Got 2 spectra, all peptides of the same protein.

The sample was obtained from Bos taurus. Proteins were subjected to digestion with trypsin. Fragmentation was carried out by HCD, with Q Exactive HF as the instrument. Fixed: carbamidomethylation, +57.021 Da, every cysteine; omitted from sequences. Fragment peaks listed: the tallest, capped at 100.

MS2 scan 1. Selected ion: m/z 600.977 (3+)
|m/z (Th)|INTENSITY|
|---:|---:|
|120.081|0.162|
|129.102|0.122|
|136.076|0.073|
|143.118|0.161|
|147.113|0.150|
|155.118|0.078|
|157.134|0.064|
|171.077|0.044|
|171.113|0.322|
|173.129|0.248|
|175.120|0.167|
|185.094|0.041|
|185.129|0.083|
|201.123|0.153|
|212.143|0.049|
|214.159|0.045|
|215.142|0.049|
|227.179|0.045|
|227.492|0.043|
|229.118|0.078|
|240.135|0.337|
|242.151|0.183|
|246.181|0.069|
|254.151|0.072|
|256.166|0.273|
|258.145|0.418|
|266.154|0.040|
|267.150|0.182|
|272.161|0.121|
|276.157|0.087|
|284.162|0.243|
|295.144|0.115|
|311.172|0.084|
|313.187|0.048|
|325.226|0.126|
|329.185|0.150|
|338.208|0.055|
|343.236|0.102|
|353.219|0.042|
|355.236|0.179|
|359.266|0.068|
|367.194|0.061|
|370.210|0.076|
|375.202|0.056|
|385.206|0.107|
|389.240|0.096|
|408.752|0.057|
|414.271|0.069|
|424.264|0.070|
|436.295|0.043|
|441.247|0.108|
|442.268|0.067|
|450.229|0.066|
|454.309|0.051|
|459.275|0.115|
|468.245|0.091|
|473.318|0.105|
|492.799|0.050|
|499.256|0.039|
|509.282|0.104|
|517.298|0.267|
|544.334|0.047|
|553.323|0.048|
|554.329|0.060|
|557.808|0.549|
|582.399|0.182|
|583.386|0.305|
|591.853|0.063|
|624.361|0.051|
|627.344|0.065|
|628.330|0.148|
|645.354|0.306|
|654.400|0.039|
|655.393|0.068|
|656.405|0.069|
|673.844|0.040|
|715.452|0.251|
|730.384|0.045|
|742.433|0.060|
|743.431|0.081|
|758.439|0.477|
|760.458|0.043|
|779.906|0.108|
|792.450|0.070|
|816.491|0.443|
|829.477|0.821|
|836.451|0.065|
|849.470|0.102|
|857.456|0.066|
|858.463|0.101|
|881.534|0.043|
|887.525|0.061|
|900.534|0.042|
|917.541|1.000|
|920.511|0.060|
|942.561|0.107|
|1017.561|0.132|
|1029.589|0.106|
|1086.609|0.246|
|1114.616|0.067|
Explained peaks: 175.120: y1 +R; 553.323: y5; 624.361: y6 +A; 792.450: y8 +PA; 849.470: y9 +G; 920.511: y10 +A; 1017.561: y11 +P; 509.282: y11++; 1114.616: y12 +P; 557.808: y12++; 295.144: b2 +FF; 628.330: y14-NH3++; 267.150: a2; 120.081: immonium F; 136.076: immonium Y
Sequences that fit: {"FFYAGTPPAGPAAAAHVR": "99%"}

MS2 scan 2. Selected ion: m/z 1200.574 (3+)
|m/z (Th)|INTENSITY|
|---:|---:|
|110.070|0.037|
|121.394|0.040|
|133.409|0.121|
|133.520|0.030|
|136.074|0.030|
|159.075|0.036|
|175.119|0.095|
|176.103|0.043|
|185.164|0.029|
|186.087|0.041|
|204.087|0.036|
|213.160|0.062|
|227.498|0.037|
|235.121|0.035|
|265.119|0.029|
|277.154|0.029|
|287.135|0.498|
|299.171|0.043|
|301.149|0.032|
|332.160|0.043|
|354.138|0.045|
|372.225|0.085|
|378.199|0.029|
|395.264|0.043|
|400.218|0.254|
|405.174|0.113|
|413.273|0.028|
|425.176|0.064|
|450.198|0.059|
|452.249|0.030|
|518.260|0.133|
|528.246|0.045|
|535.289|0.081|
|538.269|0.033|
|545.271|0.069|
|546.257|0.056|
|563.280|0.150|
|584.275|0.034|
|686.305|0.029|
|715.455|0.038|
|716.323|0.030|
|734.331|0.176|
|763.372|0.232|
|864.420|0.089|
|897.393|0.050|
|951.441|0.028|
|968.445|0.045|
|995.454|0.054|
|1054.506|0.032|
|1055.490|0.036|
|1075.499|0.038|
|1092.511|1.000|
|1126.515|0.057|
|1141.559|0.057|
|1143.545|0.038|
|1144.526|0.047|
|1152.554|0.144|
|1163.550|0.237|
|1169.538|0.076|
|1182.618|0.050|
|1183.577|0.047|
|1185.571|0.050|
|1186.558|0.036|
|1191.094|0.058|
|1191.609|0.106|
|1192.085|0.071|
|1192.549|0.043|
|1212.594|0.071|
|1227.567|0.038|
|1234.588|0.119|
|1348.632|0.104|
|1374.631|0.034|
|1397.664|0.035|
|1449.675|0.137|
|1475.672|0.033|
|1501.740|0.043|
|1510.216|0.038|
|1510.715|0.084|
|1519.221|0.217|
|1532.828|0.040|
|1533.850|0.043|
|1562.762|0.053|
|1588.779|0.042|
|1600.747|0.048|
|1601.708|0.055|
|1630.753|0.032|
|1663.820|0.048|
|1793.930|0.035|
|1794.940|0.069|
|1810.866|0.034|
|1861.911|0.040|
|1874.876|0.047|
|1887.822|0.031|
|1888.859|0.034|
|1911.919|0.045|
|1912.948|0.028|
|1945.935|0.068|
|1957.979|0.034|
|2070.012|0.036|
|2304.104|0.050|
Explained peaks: 175.119: y1 +R; 763.372: y6; 864.420: y7 +T; 995.454: y8 +M; 1092.511: y9 +P; 1163.550: y10 +A; 1234.588: y11 +A; 1348.632: y12 +N; 1449.675: y13 +T; 1562.762: y14 +L; 1663.820: y15 +T; 1810.866: y16 +F; 1911.919: y17 +T; 2070.012: y19 +SA; 2304.104: y21 +PH; 1152.554: y21++; 1519.221: y28++; 1600.747: y29++ +Y; 159.075: b2 +TG; 287.135: b3 +Q; 400.218: b4 +L; 563.280: b5 +Y; 1183.577: b22++; 1075.499: y9-NH3; 1143.545: y21-H2O++; 1510.216: y28-H2O++; 1510.715: y28-NH3++; 545.271: b5-H2O; 546.257: b5-NH3; 372.225: a4; 535.289: a5; 186.087: internal GQ; 235.121: internal PH; 277.154: internal LY; 299.171: internal GQL; 332.160: internal PFS; 405.174: internal FQE; 110.070: immonium H; 136.074: immonium Y
Sequences that fit: {"TGQLYPFSLSSDPHSATFTLTNAAPMTPSFQER": "99%"}

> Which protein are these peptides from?
ENDOD1 protein (ENDOD1, A7YY77).

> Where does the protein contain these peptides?
FFYAGTPPAGPAAAAHVR (37-54), TGQLYPFSLSSDPHSATFTLTNAAPMTPSFQER (141-173).

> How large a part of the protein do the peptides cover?
51 of 500 residues (10%).